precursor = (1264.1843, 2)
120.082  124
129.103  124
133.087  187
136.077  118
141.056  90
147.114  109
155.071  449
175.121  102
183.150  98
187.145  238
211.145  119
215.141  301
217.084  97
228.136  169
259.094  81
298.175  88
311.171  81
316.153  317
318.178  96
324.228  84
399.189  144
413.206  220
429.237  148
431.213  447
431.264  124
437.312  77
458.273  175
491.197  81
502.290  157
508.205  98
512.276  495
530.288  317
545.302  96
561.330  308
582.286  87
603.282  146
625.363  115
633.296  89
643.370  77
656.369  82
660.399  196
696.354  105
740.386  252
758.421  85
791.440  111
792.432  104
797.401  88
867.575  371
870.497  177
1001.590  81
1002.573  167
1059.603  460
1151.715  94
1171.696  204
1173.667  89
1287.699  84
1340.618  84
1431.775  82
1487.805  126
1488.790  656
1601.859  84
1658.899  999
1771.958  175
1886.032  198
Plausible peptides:
1. TITDVINIGIGGSDLGPLMVTEALK (high)
Mods: none
Elemental formula: C111H191N27O37S
Mass error: -2.9 ppm
Cleavages seen: 12 of 24
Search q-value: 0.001
Explained peaks:
147.114  y1
561.330  y5
660.399  y6
791.440  y7
1001.590  y9
1171.696  y11
1487.805  y15
215.141  b2
431.213  b4
530.288  b5
643.370  b6
870.497  b8
129.103  y1-H2O
792.432  y16-NH3^2
298.175  b3-H2O
413.206  b4-H2O
512.276  b5-H2O
625.363  b6-H2O
740.386  b7-NH3
187.145  a2
502.290  a5
228.136  int GIG
316.153  int TDV
429.237  int ITDV

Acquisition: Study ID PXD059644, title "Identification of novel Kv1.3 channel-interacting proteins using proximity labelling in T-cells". Sample origin: Homo sapiens. Experimental condition: strain: Jurkat clone E6-1; material: cells; medium: RPMI-1640 with 10% FBS. Digestion: trypsin. Note that the instrument was Q Exactive. The peak lists were processed by MaxQuant, which moves fragments of known charge to their 1+ m/z.